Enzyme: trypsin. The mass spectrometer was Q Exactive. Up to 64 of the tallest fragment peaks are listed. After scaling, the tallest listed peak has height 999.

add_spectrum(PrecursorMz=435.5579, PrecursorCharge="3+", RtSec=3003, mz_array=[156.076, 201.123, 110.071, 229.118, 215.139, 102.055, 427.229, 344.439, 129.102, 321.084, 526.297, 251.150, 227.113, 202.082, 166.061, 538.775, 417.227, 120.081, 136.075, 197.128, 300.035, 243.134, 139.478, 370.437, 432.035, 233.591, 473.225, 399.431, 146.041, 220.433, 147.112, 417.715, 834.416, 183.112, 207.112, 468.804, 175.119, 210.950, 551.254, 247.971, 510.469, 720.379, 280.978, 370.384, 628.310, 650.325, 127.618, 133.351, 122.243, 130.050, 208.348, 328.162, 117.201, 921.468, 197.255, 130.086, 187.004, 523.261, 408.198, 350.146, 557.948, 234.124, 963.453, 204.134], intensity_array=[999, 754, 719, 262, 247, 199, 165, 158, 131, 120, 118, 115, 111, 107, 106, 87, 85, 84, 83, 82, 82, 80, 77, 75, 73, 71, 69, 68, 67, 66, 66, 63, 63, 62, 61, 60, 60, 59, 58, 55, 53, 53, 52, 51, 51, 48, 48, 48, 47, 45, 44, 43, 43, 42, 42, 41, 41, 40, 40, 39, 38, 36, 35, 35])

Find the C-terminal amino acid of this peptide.
Histidine (H)

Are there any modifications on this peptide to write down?
No, nothing to report.

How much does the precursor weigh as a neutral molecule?
1303.652 Da, from (m/z − 1.00728) × 3.

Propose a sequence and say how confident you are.
VELENGHVVTAH
Chance of being right: 99%
Alternative assignments: -

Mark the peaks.
102.06 immonium E | 110.07 immonium H | 156.08 y(1) | 201.12 a(2) | 215.14 int(EL-CO) | 227.11 y(2) | 229.12 b(2) | 243.13 int(EL) | 328.16 y(3) | 408.20 int(NGHV) | 417.72 y(8)(2+) | 427.23 y(4) | 473.23 y(9)-H2O(2+) | 526.30 y(5) | 538.78 y(10)(2+) | 720.38 y(7) | 834.42 y(8) | 963.45 y(9)

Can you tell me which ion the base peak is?
Identity of m/z 156.076: y(1) - the last residue (H), charge 1+.